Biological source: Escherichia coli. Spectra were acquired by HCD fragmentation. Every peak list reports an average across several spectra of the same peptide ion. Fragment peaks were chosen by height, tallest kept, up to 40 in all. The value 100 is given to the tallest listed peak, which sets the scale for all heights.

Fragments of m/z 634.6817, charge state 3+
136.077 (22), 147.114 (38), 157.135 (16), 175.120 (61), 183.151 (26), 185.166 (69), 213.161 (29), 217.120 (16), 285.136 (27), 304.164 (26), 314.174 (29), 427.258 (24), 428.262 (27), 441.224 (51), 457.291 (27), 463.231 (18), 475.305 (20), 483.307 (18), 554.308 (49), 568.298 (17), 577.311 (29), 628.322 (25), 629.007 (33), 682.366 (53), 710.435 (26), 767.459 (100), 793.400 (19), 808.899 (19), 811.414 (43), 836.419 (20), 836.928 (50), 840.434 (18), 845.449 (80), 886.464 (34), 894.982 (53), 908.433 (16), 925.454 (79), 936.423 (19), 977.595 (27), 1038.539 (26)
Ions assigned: y1 +R 175.12; y2 +E 304.16; y3 +H 441.22; y4 +L 554.31; y5 +Q 682.37; y6 +E 811.41; y7 +N 925.45; y7++ 463.23; y8 +L 1038.54; y9++ +P 568.30; y14++ 845.45; y15++ +V 894.98; b2 +IV 213.16; b4 +NR 483.31; b6 +IN 710.44; b7 +G 767.46; b9 +PL 977.60; y6-H2O 793.40; y7-NH3 908.43; y14-NH3++ 836.93; y15-NH3++ 886.46; a2 185.17; parent-NH3+++ 629.01
Peptide: IVNRINGPLNEQLHER
Estimated probability: 99%
Modified residues: none | Monoisotopic mass: 1901.0231 Da | Bond coverage: 13 of 15